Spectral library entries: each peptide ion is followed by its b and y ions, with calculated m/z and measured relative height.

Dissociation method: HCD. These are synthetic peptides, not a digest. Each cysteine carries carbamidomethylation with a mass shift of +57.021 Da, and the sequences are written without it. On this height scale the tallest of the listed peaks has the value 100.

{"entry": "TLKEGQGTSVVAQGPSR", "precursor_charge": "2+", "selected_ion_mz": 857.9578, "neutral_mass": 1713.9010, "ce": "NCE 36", "moz": [175.12, 215.14, 343.23, 359.20, 416.23, 472.28, 544.28, 615.32, 657.36, 714.38, 714.39, 750.89, 813.46, 900.49, 1001.53, 1001.54, 1058.56, 1186.62, 1243.64, 1372.68, 1500.78], "relInt": [6, 5, 4, 9, 28, 26, 17, 38, 3, 37, 37, 51, 14, 38, 28, 28, 93, 24, 100, 57, 5], "label": ["y1", "b2", "b3", "y3", "y4", "b4", "y5", "y6", "b6", "b7", "y7", "y15²⁺", "y8", "y9", "b10", "y10", "y11", "y12", "y13", "y14", "y15"]}

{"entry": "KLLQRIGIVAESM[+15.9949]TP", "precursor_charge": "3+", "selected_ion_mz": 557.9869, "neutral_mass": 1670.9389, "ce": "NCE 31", "moz": [116.07, 217.12, 242.19, 355.27, 376.76, 405.27, 461.81, 511.35, 546.87, 611.39, 639.43, 654.90, 728.42, 752.51, 778.95, 809.54, 922.62, 1021.69, 1092.73, 1221.77, 1308.80], "relInt": [100, 30, 6, 3, 1, 3, 10, 20, 23, 36, 3, 40, 16, 3, 10, 3, 6, 8, 5, 5, 1], "label": ["y1", "y2", "b2", "b3", "b6²⁺", "b7²⁺", "b8²⁺", "b9²⁺", "b10²⁺", "b11²⁺", "b5", "b12²⁺", "b13²⁺", "b6", "b14²⁺", "b7", "b8", "b9", "b10", "b11", "b12"]}

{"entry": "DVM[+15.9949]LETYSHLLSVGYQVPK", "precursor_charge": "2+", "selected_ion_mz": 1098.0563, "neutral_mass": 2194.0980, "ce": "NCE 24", "moz": [244.17, 362.14, 691.38, 781.38, 877.48, 990.56, 991.01, 1040.54, 1103.65, 1240.70, 1318.63, 1327.74, 1591.85, 1951.95], "relInt": [100, 20, 23, 18, 20, 21, 14, 16, 21, 17, 23, 15, 19, 41], "label": ["y2", "b3", "y6", "b14²⁺", "y8", "y9", "y17²⁺", "y18²⁺", "y10", "y11", "b11", "y12", "y14", "b17"]}

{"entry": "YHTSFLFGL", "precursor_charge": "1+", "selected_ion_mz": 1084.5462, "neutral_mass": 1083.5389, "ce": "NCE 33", "moz": [301.13, 402.18, 636.28, 749.36], "relInt": [100, 31, 18, 15], "label": ["b2", "b3", "b5", "b6"]}

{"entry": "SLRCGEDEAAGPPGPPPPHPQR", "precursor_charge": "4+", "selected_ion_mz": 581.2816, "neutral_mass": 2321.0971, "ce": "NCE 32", "moz": [175.12, 201.12, 360.53, 366.20, 392.88, 400.23, 414.73, 463.25, 474.20, 491.76, 509.72, 540.29, 545.24, 588.82, 617.33, 634.34, 652.85, 688.37, 703.32, 731.39, 818.35, 828.45, 925.50, 947.39, 982.52, 1018.43, 1079.57, 1089.46, 1146.48], "relInt": [11, 6, 12, 17, 100, 32, 24, 89, 20, 24, 22, 89, 6, 79, 27, 12, 6, 7, 14, 28, 21, 41, 13, 20, 12, 18, 18, 23, 53], "label": ["y1", "b2", "y10³⁺", "y6²⁺", "y11³⁺", "y3", "y7²⁺", "y8²⁺", "b8²⁺", "y9²⁺", "b9²⁺", "y10²⁺", "b10²⁺", "y11²⁺", "y12²⁺", "y5", "y13²⁺", "y14²⁺", "b6", "y6", "b7", "y7", "y8", "b8", "y9", "b9", "y10", "b10", "b11"]}

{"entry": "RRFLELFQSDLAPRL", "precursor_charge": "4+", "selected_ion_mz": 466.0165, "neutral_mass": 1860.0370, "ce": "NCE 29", "moz": [132.10, 193.13, 228.65, 285.19, 287.18, 288.20, 321.52, 351.71, 364.21, 385.26, 393.22, 408.25, 456.29, 481.78, 545.81, 569.38, 573.36, 580.33, 589.33, 646.84, 684.40, 701.39, 702.40, 703.38, 738.90, 771.44, 815.49, 962.56], "relInt": [19, 5, 2, 1, 1, 1, 1, 9, 2, 71, 1, 22, 47, 51, 34, 31, 7, 7, 8, 100, 9, 1, 1, 12, 1, 10, 1, 1], "label": ["y1", "y3²⁺", "y4²⁺", "y5²⁺", "b4²⁺", "y2", "b7³⁺", "b5²⁺", "b8³⁺", "y3", "b9³⁺", "b6²⁺", "y4", "b7²⁺", "b8²⁺", "y5", "b4", "y10²⁺", "b9²⁺", "b10²⁺", "y6", "y12²⁺", "b5", "b11²⁺", "b12²⁺", "y7", "b6", "b7"]}